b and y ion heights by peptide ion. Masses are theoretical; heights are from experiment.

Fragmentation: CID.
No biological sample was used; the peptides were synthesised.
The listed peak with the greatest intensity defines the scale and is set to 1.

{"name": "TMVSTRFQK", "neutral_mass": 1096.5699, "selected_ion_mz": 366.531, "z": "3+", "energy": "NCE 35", "productMz": [147.11, 233.10, 332.16, 340.20, 383.71, 412.21, 419.20, 422.24, 433.25, 476.24, 498.77, 520.24, 578.34, 676.34, 766.42, 823.41], "height": [0.025, 0.113, 0.011, 0.008, 0.078, 0.009, 0.001, 0.002, 1.000, 0.006, 0.091, 0.005, 0.001, 0.002, 0.001, 0.003], "label": ["y1+", "b2+", "b3+", "y5++", "y6++", "b7++", "b4+", "y3+", "y7++", "b8++", "y8++", "b5+", "y4+", "b6+", "y6+", "b7+"]}

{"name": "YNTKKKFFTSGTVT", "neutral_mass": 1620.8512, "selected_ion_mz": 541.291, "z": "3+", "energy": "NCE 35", "productMz": [219.13, 254.13, 278.11, 318.18, 320.18, 377.20, 379.16, 382.23, 455.76, 464.24, 494.26, 507.26, 529.30, 558.31, 565.28, 579.82, 622.36, 623.33, 635.35, 651.85, 672.88, 702.37, 712.35, 729.90, 763.45, 859.42, 910.51, 1057.58, 1158.63, 1243.70, 1344.75], "height": [0.066, 0.001, 0.042, 0.002, 0.003, 0.002, 0.009, 0.053, 0.056, 0.017, 0.006, 0.009, 0.778, 0.003, 0.009, 0.064, 0.006, 0.035, 0.018, 0.073, 0.053, 1.000, 0.011, 0.111, 0.010, 0.003, 0.003, 0.002, 0.001, 0.001, 0.001], "label": ["y2+", "b4++", "b2+", "b5++", "y3+", "y4+", "b3+", "b6++", "b7++", "y5+", "y9++", "b4+", "b8++", "y10++", "y6+", "b9++", "y11++", "b10++", "b5+", "b11++", "y12++", "b12++", "y7+", "y13++", "b6+", "y8+", "b7+", "b8+", "b9+", "y11+", "y12+"]}

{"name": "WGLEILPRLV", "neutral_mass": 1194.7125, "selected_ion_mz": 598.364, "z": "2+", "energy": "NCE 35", "productMz": [231.17, 244.11, 299.21, 357.19, 387.27, 420.27, 476.81, 483.28, 484.32, 486.23, 505.32, 539.82, 710.49, 712.40, 809.46, 839.53, 952.62, 965.56, 1009.64, 1078.64], "height": [0.017, 0.108, 0.007, 0.099, 0.086, 0.009, 0.061, 0.082, 1.000, 0.240, 0.024, 0.138, 0.354, 0.419, 0.020, 0.245, 0.092, 0.032, 0.046, 0.001], "label": ["y2+", "b2+", "y5++", "b3+", "y3+", "y7++", "y8++", "b8++", "y4+", "b4+", "y9++", "b9++", "y6+", "b6+", "b7+", "y7+", "y8+", "b8+", "y9+", "b9+"]}

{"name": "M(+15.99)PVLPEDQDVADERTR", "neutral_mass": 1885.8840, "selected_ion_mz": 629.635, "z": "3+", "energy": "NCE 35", "productMz": [216.64, 245.10, 276.17, 281.16, 338.67, 344.16, 374.19, 423.73, 432.27, 457.25, 481.24, 545.27, 554.30, 561.31, 602.78, 667.30, 676.34, 683.34, 715.83, 747.37, 772.37, 798.37, 821.91, 846.44, 856.89, 870.43, 926.43, 961.47, 1041.46, 1089.53, 1140.52, 1204.56, 1211.56, 1326.59, 1455.63], "height": [0.014, 0.033, 0.007, 0.066, 0.007, 0.075, 0.002, 0.081, 0.004, 0.104, 0.005, 0.130, 0.009, 0.037, 0.093, 0.060, 0.001, 0.003, 1.000, 0.004, 0.433, 0.022, 0.254, 0.022, 0.004, 0.118, 0.001, 0.002, 0.021, 0.001, 0.001, 0.001, 0.001, 0.010, 0.001], "label": ["y3++", "b2+", "y2+", "y4++", "y5++", "b3+", "y6++", "y7++", "y3+", "b4+", "y8++", "y9++", "b5+", "y4+", "y10++", "y11++", "y5+", "b6+", "y12++", "y6+", "y13++", "b7+", "y14++", "y7+", "b15++", "y15++", "b8+", "y8+", "b9+", "y9+", "b10+", "y10+", "b11+", "b12+", "b13+"]}